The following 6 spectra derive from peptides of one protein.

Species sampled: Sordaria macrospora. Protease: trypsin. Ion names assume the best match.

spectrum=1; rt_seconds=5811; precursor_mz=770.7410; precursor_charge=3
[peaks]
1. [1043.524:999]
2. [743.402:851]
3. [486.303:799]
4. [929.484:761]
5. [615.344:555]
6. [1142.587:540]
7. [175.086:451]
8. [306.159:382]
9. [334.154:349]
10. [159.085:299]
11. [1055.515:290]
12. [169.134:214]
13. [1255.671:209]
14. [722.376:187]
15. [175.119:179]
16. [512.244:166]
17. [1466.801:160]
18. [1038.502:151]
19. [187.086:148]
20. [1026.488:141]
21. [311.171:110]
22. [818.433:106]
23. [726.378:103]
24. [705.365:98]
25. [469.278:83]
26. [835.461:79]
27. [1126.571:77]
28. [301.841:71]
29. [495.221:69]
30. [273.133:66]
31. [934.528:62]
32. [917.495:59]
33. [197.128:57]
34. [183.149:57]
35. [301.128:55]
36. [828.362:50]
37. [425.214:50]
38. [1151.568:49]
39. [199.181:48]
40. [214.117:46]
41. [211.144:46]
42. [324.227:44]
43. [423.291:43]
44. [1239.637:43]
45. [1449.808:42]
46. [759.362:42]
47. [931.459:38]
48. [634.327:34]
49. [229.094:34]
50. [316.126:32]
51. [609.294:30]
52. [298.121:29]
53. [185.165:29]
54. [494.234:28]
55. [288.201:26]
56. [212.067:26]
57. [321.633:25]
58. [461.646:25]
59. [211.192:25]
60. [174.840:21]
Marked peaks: 169.134: internal PV-28, 175.119: y1, 183.149: internal PL-28, 197.128: internal PV, 211.144: internal PL, 214.117: internal VN, 229.094: internal NN, 273.133: internal NW-28, 288.201: y2, 301.128: internal NW, 306.159: a2, 311.171: internal PVN, 316.126: internal NNS, 324.227: internal PLL, 334.154: b2, 425.214: internal PVNN, 469.278: y4-17, 486.303: y4, 512.244: internal PVNNS, 609.294: internal PVNNSP, 615.344: y5, 726.378: y6-17, 743.402: y6, 828.362: b7-17, 929.484: y7, 1026.488: y8-17, 1038.502: b9-17, 1043.524: y8, 1055.515: b9, 1142.587: y9, 1151.568: b10-17, 1255.671: y10
Interpretation: FWPVNNSPLLVNWQEPTLR 99%

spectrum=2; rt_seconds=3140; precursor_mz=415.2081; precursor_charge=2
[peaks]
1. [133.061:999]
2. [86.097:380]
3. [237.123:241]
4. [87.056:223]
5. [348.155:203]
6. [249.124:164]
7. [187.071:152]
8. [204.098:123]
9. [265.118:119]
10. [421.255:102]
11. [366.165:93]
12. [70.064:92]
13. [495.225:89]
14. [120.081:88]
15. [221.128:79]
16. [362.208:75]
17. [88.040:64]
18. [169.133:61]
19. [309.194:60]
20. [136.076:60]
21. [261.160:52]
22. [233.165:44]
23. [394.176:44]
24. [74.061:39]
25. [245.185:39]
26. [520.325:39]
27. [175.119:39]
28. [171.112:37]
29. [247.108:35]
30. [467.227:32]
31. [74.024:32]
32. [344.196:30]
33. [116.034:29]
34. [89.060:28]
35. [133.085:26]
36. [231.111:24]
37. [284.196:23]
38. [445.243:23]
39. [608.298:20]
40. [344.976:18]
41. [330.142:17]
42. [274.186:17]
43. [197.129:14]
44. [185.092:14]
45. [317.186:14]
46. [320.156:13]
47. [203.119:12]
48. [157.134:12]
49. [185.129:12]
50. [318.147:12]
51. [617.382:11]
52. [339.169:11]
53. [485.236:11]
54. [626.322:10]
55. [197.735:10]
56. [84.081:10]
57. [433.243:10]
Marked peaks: 74.061: a1, 86.097: imm. L/I, 87.056: imm. N, 116.034: y1-17, 120.081: imm. F, 133.061: y1, 136.076: imm. Y, 157.134: internal LA-28, 185.129: internal LA, 187.071: y2-17, 204.098: y2, 221.128: internal TF-28, 231.111: internal TF-18, 233.165: internal FL-28, 237.123: a2, 247.108: b2-18, 249.124: internal TF, 261.160: internal FL, 265.118: b2, 317.186: y3, 344.196: internal TFL-18, 348.155: b3-18, 362.208: internal TFL, 366.165: b3, 433.243: internal TFLA, 495.225: b4-18, 626.322: b5
Interpretation: TYTFLAN 95%

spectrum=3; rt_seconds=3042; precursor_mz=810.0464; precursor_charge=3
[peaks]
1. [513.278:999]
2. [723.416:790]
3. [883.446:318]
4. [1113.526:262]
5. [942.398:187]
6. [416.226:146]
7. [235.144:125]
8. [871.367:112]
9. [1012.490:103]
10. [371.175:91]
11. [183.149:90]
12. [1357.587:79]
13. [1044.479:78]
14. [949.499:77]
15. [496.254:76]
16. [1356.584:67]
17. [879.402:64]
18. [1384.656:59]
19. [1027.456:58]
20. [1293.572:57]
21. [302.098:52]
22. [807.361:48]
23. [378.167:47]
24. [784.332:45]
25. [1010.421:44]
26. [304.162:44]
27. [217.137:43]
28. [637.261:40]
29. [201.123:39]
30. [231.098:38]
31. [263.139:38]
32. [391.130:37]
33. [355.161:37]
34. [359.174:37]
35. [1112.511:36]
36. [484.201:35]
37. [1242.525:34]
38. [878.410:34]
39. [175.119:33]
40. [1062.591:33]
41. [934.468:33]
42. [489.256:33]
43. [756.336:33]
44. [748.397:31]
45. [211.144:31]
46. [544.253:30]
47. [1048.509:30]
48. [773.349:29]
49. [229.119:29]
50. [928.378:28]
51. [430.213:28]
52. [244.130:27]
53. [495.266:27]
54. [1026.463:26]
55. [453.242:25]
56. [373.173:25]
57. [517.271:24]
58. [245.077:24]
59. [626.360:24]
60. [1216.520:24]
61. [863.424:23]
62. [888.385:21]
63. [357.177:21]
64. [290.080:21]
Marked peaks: 175.119: y1, 183.149: internal PI-28, 201.123: internal VT, 211.144: internal PI, 217.137: a2, 231.098: internal TE, 290.080: internal EC(+57.02), 359.174: b3, 371.175: internal C(+57.02)PI, 373.173: internal N(+0.98)GVT, 391.130: internal TEC(+57.02), 416.226: y4, 430.213: b4, 495.266: y5-18, 496.254: y5-17, 513.278: y5, 544.253: b5, 626.360: y6, 723.416: y7, 756.336: b7-17, 871.367: b8-17, 883.446: y8, 888.385: b8, 928.378: b9-17, 1012.490: y9, 1026.463: b10-18, 1027.456: b10-17, 1044.479: b10, 1113.526: y10, 1216.520: b12, 1384.656: y13
Interpretation: MLNANTQDGVN(+0.98)GVTEC(+57.02)PIPPGSR 95%

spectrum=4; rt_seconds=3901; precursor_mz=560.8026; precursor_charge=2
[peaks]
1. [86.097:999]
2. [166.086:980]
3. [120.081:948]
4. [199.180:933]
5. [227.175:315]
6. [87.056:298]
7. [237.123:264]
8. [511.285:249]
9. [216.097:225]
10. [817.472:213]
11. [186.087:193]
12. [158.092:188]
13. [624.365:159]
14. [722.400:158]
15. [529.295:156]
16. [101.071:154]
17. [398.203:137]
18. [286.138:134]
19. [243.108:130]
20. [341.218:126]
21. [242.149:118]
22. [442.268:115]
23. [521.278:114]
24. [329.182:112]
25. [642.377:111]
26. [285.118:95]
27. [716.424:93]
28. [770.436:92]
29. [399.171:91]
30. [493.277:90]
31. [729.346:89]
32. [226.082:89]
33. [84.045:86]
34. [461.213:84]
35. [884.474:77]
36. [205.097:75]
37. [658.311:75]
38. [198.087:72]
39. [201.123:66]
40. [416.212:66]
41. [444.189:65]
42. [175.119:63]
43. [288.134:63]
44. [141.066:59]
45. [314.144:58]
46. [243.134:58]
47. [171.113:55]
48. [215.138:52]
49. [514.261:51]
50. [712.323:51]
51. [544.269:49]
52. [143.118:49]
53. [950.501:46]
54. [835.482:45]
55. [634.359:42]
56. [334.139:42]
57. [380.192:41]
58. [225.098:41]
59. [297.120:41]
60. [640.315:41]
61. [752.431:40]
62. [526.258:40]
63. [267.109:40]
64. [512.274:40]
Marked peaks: 84.045: imm. Q-17, 86.097: imm. L/I, 87.056: imm. N, 101.071: imm. Q, 120.081: imm. F, 158.092: internal NA-28, 166.086: y1, 186.087: internal NA, 198.087: internal NT-18, 199.180: a2, 201.123: internal SL, 216.097: internal NT, 227.175: b2, 237.123: y2, 242.149: internal LQ, 243.108: internal QN, 314.144: internal QNA, 329.182: internal INT, 334.139: y3-17, 341.218: b3, 416.212: internal INTS, 442.268: b4, 461.213: y4-18, 511.285: b5-18, 512.274: b5-17, 529.295: b5, 624.365: b6-18, 642.377: b6, 752.431: b7-18, 770.436: b7, 884.474: b8
Interpretation: LINTSLQNAF 99%

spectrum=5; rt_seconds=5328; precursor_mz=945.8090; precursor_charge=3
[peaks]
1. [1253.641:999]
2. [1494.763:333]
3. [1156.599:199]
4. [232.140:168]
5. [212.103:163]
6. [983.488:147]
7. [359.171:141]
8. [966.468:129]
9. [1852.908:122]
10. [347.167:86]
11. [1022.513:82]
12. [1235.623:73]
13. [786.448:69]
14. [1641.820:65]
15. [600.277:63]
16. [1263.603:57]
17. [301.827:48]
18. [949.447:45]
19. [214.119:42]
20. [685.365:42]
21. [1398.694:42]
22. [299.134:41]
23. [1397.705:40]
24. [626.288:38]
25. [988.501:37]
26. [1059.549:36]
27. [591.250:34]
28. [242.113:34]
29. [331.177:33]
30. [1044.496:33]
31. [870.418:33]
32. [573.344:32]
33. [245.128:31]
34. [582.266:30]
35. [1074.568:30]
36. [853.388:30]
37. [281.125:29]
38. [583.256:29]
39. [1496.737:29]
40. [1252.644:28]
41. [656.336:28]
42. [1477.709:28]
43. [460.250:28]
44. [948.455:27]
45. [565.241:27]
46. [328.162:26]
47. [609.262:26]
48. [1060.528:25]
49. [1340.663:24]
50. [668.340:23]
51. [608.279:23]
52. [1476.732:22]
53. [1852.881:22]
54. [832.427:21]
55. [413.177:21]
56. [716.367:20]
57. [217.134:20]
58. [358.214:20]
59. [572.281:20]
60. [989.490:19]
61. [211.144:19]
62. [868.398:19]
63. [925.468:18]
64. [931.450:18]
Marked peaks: 211.144: internal IP, 212.103: internal NP, 214.119: b2, 217.134: internal PF-28, 232.140: y2, 242.113: internal PGS, 245.128: internal PF, 281.125: internal NPS-18, 299.134: internal NPS, 328.162: b3, 347.167: y3, 358.214: internal PFI, 359.171: internal NPF, 413.177: internal NNPS, 460.250: y4, 573.344: y5, 600.277: internal PNFPGS, 608.279: b6-18, 609.262: b6-17, 626.288: b6, 656.336: internal PSNPFI, 786.448: y7, 853.388: b8-17, 870.418: b8, 966.468: b9-17, 983.488: b9, 988.501: y9, 1059.549: y10, 1156.599: y11, 1235.623: y12-18, 1253.641: y12, 1340.663: y13, 1397.705: y14, 1476.732: y15-18, 1477.709: b14-18, 1494.763: y15, 1641.820: y16, 1852.908: y18
Interpretation: VNNPSNPFIPNFPGSPPASDNVLLN(+0.98)GR 99%

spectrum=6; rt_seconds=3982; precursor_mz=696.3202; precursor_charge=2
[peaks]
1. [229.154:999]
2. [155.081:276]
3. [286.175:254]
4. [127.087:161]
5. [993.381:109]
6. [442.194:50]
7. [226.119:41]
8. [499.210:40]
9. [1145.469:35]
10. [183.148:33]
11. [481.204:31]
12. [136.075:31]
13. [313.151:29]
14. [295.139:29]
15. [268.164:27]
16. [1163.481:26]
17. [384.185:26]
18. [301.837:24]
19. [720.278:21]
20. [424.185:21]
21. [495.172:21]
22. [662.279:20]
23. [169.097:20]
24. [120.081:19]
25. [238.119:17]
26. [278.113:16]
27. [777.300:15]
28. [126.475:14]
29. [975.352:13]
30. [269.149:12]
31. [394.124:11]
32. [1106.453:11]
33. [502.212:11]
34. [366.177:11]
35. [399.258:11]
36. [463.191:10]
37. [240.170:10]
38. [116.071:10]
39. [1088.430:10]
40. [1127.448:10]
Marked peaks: 127.087: a2, 136.075: imm. Y, 155.081: b2, 169.097: internal PA, 226.119: b3, 229.154: y2, 268.164: y3-18, 286.175: y3, 295.139: b4-18, 313.151: b4, 366.177: b5-18, 384.185: b5, 394.124: internal DYD, 399.258: y4, 442.194: internal PASAD, 481.204: b6-18, 495.172: internal DYDT, 499.210: b6, 662.279: b7, 777.300: b8, 975.352: b10-18, 993.381: b10, 1106.453: b11, 1145.469: b12-18, 1163.481: b12
Interpretation: GPASADYDTDLGPL 99%

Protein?
laccase (SMACR_08663, A0A8S8ZMV0).

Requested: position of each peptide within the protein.
MLNANTQDGVNGVTECPIPPGSR (15-37), TYTFLAN (39-45), GPASADYDTDLGPL (72-85), VNNPSNPFIPNFPGSPPASDNVLLNGR (102-128), LINTSLQNAF (154-163), FWPVNNSPLLVNWQEPTLR (299-317).

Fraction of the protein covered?
100 of its 484 residues (21%).